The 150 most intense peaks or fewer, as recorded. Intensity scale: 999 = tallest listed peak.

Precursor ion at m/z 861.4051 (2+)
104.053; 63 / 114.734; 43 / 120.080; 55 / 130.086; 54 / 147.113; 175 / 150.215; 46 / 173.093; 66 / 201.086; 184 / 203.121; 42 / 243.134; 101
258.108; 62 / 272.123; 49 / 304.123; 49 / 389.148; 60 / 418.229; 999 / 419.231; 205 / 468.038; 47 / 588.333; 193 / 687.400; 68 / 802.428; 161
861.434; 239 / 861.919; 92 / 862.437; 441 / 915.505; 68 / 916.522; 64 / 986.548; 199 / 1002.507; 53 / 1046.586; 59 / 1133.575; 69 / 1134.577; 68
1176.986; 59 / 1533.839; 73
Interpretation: AEMEQM[Oxidation]ALDVGLPSSK (prob. 90%) or AEM[Oxidation]EQMALDVGLPSSK (prob. 10%)
Modifications: oxidation on M6; Molecular formula: C71H120N18O27S2; Calculated mass: 1720.8012 Da; Intensity explained: 65%; Neutral mass: 1720.796 Da; Residues the ladder does not order: A1-E2, M3-Q5, G11-L12, P13-S15
Assigned peaks, assuming the first:
mz,ion
147.11,y1+
418.23,y4+
588.33,y6+
687.40,y7+
802.43,y8+
915.51,y9+
986.55,y10+
1133.58,y11+
201.09,b2+
130.09,y1-NH3+
173.09,a2+
258.11,EQ internal
272.12,DVG internal
389.15,MEQ internal
104.05,imm M
419.23,y4+ iso1
1134.58,y11+ iso1

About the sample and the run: The sample comes from Homo sapiens. Experimental condition: method: Q Exactive, LC-MS/MS. The digest was prepared with trypsin. Fragmentation type: HCD.